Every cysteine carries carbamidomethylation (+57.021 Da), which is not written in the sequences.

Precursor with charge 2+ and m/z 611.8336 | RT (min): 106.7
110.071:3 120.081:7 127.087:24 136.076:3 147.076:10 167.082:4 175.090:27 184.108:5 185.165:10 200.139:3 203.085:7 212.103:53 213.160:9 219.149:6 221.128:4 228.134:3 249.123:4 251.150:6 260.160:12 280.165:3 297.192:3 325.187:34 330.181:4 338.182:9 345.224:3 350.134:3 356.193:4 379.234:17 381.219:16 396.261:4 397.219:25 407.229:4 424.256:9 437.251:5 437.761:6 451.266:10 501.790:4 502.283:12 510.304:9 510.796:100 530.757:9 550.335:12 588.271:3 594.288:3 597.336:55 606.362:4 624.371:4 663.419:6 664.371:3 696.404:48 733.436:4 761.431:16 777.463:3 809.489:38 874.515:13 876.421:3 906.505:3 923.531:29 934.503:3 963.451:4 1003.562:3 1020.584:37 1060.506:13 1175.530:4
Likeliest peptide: AMPNLVSLHLQ
Confidence: very high, 99%
PTMs: none; Formula: C54H91N15O15S; Theoretical neutral mass: 1221.6540 Da; Error: -1.1 ppm; Explained intensity: 72%; Taxon: Homo sapiens; Order taken from the database: A1-M2
Annotated peaks: y9^2 (510.796), y5 (597.336), int. PN (212.103), y6 (696.404), y7 (809.489), y9 (1020.584), int. PNL (325.187), y8 (923.531), a2 (175.090), y3 (397.219), y9-NH3^2 (502.283), y2 (260.160), int. LV-CO (185.165), y1 (147.076), int. SLHL (451.266), y4 (510.304), int. LV (213.160), int. SLH (338.182), int. PNLV (424.256), b2 (203.085), int. LH (251.150), int. VSLH (437.251), int. PN-CO (184.108), int. PNLVSL (624.371), y9-H2O^2 (501.790), int. NL-CO (200.139), int. NL (228.134), immonium H (110.071), y9-NH3 (1003.562), y8-NH3 (906.505)

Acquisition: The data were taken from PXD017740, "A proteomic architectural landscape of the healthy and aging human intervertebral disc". Sample species: Homo sapiens. Conditions of this sample: material: intervertebral disc; extract: 4M guanidine hydrochloride extract, tryptic peptides; fraction: high pH reversed-phase fraction 2. Cleaved with trypsin. Recorded with HCD fragmentation (instrument: Orbitrap Fusion Lumos).